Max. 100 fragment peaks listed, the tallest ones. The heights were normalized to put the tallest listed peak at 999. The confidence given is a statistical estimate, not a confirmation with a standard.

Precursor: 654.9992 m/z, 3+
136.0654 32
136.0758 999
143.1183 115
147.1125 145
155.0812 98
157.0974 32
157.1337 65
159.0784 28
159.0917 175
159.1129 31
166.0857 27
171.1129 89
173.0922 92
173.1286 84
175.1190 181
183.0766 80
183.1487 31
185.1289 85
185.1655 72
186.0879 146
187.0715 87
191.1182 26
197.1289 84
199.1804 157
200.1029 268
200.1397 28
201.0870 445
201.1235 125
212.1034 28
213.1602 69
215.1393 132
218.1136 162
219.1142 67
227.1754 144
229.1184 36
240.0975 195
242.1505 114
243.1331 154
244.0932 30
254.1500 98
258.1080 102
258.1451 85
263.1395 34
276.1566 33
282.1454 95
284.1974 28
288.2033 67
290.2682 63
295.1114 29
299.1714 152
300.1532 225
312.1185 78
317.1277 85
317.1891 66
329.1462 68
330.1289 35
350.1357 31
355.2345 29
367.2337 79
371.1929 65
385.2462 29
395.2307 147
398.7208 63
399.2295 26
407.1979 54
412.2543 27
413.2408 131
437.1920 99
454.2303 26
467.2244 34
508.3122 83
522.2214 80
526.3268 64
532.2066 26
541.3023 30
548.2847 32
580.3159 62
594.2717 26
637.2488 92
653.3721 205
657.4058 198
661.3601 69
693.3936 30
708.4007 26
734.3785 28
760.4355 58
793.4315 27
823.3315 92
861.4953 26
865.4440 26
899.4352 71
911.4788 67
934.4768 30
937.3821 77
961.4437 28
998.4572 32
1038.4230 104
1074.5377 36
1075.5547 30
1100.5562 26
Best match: EAVLIQAGEYMGQLLEQA (prob. 0.90)
PTMs: none
Backbone bonds with an ion: 7 of 17
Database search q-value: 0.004
Source protein: Coagulation factor XIII A chain (F13A1, P00488)
Neutral mass: 1961.976 Da
Termini: one end was not made by the enzyme
Residues whose order the peaks leave open: E1-A2, Q6-E9, M11-E16, Q17-A18
Fragment assignments: 136.0758 = imm. Y; 173.0922 = a2; 183.0766 = b2-H2O; 200.1029 = y2-H2O; 201.0870 = b2; 218.1136 = y2; 240.0975 = int(AGE-H2O); 258.1080 = int(AGE); 282.1454 = b3-H2O; 284.1974 = int(AVL); 299.1714 = int(GQL); 300.1532 = b3; 317.1277 = int(MGQ); 329.1462 = y3-H2O; 330.1289 = y3-NH3; 350.1357 = int(GEY); 355.2345 = int(LIQ); 371.1929 = int(LEQ); 385.2462 = a4; 395.2307 = b4-H2O; 412.2543 = int(GQLL); 413.2408 = b4; 508.3122 = b5-H2O; 526.3268 = b5; 708.4007 = b7-NH3; 911.4788 = b9; 1074.5377 = b10

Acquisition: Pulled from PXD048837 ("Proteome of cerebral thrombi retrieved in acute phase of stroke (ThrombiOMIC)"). Sampled organism(s): Homo sapiens. Thrombi homogenized in urea/thiourea/DDM/DTT lysis buffer, 100 µg protein short-run on urea PAGE, gel cut at 40 kDa, in-gel trypsin digestion; nanoLC (EASY-Spray C18, 120 min gradient) on Q Exactive Plus, label-free DDA. The sample: material: cerebral thrombus; clinical group: acute ischemic stroke with large vessel occlusion; treatment: mechanical thrombectomy; extract: gel portion 130-40 kDa, in-gel tryptic digest. The protein sample was treated with trypsin for digestion. The fragments were produced by HCD.